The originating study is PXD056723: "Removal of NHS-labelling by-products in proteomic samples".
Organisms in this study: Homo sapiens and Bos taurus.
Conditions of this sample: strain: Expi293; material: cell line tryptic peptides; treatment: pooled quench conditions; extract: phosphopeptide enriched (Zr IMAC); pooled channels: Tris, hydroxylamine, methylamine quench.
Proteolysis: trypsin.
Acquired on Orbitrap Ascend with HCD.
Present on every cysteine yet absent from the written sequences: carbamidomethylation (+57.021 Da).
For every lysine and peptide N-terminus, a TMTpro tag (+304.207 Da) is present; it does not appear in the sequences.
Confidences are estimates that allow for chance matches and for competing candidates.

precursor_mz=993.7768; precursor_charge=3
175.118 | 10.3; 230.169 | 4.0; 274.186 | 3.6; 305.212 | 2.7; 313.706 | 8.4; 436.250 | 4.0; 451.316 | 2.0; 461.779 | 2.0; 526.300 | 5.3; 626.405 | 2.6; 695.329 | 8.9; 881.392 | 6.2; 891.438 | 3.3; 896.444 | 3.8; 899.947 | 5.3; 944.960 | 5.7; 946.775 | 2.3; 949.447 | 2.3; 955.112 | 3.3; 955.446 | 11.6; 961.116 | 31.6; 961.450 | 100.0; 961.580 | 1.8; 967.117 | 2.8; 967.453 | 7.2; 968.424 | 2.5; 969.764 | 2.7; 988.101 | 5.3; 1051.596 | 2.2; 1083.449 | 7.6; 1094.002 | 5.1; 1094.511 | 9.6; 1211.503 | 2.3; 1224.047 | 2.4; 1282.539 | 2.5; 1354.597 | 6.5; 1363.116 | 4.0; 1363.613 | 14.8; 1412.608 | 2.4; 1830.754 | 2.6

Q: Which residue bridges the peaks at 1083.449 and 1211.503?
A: Spacing 128.054 -> glutamine (Q), residue mass 128.059.

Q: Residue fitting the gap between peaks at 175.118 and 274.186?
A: Gap: 99.068 | Match: valine (V) | Residue mass: 99.068

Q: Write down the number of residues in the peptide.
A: Residues: 25.

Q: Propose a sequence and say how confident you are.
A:
* MGSDGESDQASATSSDEVQS[Phospho]PVRVR (99%)

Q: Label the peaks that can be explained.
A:
  175.118 y1
  274.186 y2
  626.405 y5
  313.706 y5^2+
  436.250 b1
  695.329 b4
  881.392 b6
  968.424 b7
  1083.449 b8
  1211.503 b9
  1282.539 b10
  1830.754 b16
  461.779 y8-98^2+
  1051.596 y9-98
  526.300 y9-98^2+
  899.947 y17-98^2+
  1094.002 y21-98^2+
  961.116 precursor-98^3+
  988.101 precursor-17^3+
  305.212 whole tag
  961.450 precursor-98^3+ M+1
  1094.511 y21-98^2+ M+1

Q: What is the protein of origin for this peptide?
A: Cyclin-dependent kinase 16 (CDK16, Q00536, Homo sapiens), residues 76 to 100 (not unique: other genes encoding it, 1).

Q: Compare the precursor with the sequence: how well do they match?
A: The expected m/z is 993.7823, making the error -5.5 ppm.